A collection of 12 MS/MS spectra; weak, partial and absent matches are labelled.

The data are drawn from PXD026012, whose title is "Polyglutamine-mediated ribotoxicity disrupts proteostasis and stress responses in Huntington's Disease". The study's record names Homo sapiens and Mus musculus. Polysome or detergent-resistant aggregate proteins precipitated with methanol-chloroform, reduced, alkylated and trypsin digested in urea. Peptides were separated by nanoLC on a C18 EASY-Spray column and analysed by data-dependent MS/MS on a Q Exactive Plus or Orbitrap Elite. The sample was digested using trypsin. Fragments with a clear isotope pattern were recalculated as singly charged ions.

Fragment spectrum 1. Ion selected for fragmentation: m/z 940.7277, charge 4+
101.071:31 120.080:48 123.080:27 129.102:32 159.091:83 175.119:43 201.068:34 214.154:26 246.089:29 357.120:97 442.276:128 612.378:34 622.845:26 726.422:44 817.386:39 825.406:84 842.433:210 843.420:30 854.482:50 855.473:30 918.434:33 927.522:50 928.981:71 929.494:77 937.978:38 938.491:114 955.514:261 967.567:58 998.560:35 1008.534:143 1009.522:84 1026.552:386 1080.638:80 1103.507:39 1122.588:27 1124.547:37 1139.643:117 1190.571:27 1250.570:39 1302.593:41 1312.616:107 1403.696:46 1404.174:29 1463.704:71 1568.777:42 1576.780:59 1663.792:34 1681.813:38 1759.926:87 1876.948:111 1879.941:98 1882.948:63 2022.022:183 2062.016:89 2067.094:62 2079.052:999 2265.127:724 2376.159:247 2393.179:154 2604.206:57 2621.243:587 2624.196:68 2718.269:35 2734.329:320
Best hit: no confident match

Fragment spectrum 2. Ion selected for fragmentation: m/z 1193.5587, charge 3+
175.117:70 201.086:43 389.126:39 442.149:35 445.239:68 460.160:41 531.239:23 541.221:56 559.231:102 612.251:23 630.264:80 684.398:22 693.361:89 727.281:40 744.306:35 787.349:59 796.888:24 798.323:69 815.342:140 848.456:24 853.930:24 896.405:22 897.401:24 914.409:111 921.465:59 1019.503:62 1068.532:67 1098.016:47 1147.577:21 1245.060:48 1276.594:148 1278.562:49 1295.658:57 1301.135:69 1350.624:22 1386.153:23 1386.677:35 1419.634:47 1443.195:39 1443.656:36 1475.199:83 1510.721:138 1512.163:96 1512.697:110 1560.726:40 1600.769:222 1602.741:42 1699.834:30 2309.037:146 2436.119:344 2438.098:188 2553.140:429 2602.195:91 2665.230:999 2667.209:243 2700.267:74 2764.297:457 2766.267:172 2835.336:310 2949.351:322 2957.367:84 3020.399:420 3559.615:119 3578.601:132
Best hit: unidentified

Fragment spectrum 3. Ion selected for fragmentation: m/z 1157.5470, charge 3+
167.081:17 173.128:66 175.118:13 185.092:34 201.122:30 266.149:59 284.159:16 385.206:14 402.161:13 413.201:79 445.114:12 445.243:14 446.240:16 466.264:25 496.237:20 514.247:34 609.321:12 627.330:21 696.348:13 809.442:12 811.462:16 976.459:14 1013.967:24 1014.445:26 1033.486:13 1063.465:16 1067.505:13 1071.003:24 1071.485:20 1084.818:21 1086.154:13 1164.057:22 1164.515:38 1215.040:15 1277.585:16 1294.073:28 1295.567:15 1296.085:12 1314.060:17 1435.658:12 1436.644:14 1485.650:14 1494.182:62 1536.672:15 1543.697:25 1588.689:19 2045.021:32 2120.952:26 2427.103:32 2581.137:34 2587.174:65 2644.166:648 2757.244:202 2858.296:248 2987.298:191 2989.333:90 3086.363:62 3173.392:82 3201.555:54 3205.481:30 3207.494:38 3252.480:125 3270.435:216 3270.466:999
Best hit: not identified

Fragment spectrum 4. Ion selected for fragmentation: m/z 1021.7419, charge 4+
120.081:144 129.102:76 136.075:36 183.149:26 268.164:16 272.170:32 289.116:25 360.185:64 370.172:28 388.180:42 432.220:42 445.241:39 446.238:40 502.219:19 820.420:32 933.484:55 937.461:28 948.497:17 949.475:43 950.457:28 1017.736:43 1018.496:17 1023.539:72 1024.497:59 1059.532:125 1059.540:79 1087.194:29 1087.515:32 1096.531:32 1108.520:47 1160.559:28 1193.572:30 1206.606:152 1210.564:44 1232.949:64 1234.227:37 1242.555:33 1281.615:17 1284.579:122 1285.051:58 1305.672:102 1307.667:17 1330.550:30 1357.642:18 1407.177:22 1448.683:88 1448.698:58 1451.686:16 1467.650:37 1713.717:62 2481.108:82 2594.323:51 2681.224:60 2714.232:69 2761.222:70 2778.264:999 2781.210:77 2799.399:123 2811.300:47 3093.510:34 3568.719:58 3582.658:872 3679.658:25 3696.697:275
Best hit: KIGYNPDTVAFVPISGWNGDNM(ox)LEPSANMPWFKGWK as its M+1 isotope
Posterior probability: 0.45
Not ruled out: KIGYNPDTVAFVPISGWN(deam)GDNM(ox)LEPSANMPWFKGWK (0.20); other (0.35)
Fragment annotation, assuming the first: 2778.26 -> y24; 1206.61 -> b11; 120.08 -> immonium F; 1284.58 -> y22++; 1305.67 -> b12; 2481.11 -> y21; 1059.54 -> b10; 129.10 -> y1-H2O; 2761.22 -> y24-NH3; 2714.23 -> b25-H2O; 2681.22 -> y23; 1448.70 -> y12; 445.24 -> b4-NH3; 136.08 -> immonium Y; 1193.57 -> y9; 370.17 -> int. PSAN; 1357.64 -> b25-H2O++; 948.50 -> y7

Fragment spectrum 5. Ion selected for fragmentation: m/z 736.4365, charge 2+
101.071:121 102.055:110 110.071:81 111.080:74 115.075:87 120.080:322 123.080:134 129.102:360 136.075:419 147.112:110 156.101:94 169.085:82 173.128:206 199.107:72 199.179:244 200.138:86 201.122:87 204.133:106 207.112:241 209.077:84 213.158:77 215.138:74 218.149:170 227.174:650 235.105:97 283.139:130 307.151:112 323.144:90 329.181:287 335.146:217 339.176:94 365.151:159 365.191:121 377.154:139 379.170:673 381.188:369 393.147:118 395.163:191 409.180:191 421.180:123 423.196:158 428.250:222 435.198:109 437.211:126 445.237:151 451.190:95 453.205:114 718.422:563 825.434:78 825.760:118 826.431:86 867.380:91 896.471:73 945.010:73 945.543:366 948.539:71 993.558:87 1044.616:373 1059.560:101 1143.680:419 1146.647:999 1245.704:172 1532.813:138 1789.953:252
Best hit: K(lac)QVVNIPSFIVR
Posterior probability: 0.40
Not ruled out: other (0.60)
Fragment annotation: 718.42 -> y6; 1143.68 -> y10; 1044.62 -> y9; 945.54 -> y8; 120.08 -> immonium F; 329.18 -> b2; 428.25 -> b3; 173.13 -> a1; 101.07 -> immonium Q

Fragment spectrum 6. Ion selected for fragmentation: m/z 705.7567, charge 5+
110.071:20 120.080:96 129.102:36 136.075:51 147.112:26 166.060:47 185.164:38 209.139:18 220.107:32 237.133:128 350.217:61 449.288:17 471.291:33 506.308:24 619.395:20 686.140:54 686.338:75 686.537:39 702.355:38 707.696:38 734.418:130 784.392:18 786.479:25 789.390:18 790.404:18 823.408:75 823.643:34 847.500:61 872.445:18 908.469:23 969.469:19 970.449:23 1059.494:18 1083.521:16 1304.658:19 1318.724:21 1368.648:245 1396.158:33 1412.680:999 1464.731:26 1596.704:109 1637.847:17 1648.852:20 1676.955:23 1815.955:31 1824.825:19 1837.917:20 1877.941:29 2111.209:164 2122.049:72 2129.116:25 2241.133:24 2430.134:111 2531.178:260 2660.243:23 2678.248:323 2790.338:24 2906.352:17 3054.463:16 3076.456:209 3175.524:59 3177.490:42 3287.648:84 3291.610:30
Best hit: unknown

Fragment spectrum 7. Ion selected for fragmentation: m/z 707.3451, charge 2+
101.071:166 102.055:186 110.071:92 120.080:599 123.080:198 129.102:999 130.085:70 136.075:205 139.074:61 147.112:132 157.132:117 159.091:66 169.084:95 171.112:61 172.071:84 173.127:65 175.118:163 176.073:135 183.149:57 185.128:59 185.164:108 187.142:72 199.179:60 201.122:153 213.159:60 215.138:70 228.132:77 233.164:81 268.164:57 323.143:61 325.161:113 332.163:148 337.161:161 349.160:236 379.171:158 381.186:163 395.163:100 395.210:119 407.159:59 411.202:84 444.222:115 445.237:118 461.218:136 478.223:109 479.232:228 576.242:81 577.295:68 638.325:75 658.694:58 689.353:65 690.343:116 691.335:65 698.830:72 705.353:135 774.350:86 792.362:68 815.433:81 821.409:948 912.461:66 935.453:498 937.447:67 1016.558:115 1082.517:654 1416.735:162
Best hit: MK(lac)FNPFVTSDR
Posterior probability: 0.75
Not ruled out: other (0.25)
Fragment annotation: 821.41 -> y7; 1082.52 -> y9; 120.08 -> immonium F; 935.45 -> y8; 479.23 -> b3; 175.12 -> y1; 332.16 -> b2; 461.22 -> b3-H2O; 478.22 -> y4; 576.24 -> b4-NH3; 698.83 -> precursor-NH3++; 577.30 -> y5

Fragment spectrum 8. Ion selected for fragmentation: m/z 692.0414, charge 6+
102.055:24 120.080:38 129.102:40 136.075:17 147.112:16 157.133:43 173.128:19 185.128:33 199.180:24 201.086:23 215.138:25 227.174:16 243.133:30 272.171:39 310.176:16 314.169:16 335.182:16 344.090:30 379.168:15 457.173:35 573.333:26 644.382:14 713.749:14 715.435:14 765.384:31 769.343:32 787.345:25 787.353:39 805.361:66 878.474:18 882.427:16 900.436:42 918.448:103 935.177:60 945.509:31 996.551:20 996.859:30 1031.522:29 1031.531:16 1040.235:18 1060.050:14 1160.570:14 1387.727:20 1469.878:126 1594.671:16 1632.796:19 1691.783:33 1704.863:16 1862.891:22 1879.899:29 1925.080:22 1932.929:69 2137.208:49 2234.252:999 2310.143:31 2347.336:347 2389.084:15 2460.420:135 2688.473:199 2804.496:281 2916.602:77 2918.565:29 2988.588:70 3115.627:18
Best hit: none found

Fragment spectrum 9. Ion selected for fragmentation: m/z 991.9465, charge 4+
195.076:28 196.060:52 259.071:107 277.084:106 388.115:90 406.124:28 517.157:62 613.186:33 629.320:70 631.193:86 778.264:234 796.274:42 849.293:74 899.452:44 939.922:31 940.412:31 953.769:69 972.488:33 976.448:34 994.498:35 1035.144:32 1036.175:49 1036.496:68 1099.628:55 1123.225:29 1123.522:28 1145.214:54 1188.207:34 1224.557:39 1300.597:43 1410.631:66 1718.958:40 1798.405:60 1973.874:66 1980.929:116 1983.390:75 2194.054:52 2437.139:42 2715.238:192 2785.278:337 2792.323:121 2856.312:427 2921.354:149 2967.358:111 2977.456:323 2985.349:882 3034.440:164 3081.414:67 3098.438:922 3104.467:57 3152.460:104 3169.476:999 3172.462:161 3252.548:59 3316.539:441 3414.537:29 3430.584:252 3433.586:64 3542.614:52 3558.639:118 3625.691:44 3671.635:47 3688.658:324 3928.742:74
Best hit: EM(ox)EENFALEAANYQDTIGRLQDEIQNM(diox)KEEMAR
Posterior probability: 0.20
Not ruled out: EM(ox)EENFALEAANYQDTIGRLQDEIQNMKEEM(diox)AR (0.15); other (0.65)
Fragment annotation, assuming the first: 3169.48 -> y27; 3098.44 -> y26; 2985.35 -> y25; 3316.54 -> y28; 2856.31 -> y24; 2785.28 -> y23; 3688.66 -> y31; 3430.58 -> y29; 778.26 -> b6-H2O; 2967.36 -> y25-H2O; 259.07 -> b2-H2O; 277.08 -> b2; 3152.46 -> y27-NH3; 388.12 -> b3-H2O; 631.19 -> b5-H2O; 3081.41 -> y26-NH3; 1410.63 -> y11; 517.16 -> b4-H2O; 2194.05 -> y18; 3542.61 -> y30-NH3; 3671.64 -> y31-NH3; 1300.60 -> y21++; 2437.14 -> y20; 796.27 -> b6; 406.12 -> b3

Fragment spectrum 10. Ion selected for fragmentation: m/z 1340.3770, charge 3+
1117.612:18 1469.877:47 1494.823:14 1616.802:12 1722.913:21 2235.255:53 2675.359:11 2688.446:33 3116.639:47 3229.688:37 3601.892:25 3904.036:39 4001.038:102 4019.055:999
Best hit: none found

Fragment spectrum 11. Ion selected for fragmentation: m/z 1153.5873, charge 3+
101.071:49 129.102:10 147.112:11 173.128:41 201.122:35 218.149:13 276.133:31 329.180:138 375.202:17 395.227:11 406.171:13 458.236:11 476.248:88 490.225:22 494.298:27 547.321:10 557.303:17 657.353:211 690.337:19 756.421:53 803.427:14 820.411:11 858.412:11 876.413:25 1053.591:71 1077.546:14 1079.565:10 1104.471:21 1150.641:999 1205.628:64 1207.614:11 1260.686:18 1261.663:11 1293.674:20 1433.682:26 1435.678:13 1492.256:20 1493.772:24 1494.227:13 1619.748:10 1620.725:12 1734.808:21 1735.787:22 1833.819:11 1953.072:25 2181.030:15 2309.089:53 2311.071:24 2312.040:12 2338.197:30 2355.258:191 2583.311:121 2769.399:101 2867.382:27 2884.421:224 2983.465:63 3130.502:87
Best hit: no reliable match

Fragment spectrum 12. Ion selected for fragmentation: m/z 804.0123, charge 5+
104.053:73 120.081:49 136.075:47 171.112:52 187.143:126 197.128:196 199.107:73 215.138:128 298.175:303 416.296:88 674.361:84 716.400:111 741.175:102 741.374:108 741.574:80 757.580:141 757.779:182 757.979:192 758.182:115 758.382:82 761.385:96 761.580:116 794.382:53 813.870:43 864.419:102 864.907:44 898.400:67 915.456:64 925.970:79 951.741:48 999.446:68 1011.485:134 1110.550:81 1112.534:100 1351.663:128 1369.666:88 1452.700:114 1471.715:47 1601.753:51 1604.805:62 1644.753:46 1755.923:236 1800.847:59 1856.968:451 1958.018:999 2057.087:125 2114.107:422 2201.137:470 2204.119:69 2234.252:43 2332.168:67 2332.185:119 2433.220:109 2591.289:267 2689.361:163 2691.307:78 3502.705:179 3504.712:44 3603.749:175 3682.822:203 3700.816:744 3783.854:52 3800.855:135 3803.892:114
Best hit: GEAGIPAEFSIWTREAGAGGLSIAVEGPSKAEITFDDHK as its M+2 isotope
Posterior probability: 0.60
Not ruled out: other (0.40)
Fragment annotation: 1856.97 -> y17; 2114.11 -> y20; 2057.09 -> y19; 120.08 -> immonium F